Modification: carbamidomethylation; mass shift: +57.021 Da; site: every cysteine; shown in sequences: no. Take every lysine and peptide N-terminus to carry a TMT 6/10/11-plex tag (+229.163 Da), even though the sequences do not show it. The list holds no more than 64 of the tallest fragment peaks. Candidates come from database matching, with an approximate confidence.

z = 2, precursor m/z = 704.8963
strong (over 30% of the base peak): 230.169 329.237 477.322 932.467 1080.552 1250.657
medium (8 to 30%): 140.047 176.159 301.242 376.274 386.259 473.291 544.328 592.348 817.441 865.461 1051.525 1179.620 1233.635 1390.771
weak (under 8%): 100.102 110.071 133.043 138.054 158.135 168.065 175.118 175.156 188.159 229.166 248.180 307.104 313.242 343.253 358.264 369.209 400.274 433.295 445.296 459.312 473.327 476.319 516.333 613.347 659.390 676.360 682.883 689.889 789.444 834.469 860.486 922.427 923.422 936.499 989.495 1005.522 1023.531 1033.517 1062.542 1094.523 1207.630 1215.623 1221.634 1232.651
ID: VGSACLDTK (0.99)
Mods: only the fixed ones
Elemental formula: C54[13C]8H107N13[15N]2O19S
Calculated mass: 1407.7797 Da
Precursor error: -1.2 ppm
Matched intensity: 71%
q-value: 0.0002
Protein: Uncharacterized protein (NEMVEDRAFT_v1g203270, A7RWN6)
Residues: 1502-1510
Taxon: Nematostella vectensis
Precursor neutral mass: 1407.778 Da
Residues the ladder does not order: C5-L6
Peak assignments: {"133.043": "C(cam) immonium", "230.169": "cleaved tag", "301.242": "a1", "329.237": "b1", "358.264": "a2", "376.274": "y1", "386.259": "b2", "445.296": "a3", "459.312": "y2-H2O", "473.291": "b3", "477.322": "y2", "516.333": "a4", "544.328": "b4", "592.348": "y3", "789.444": "a6", "817.441": "b6", "865.461": "y5", "932.467": "b7", "936.499": "y6", "1005.522": "y7-H2O", "1023.531": "y7", "1033.517": "b8", "1062.542": "y8-H2O", "1080.552": "y8"}

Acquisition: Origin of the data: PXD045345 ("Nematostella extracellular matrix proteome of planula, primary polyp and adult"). The sample originates from Nematostella vectensis. Sample details: material: decellularized mesoglea (extracellular matrix). Protein cleavage by trypsin. Mass spectrometer: Q Exactive.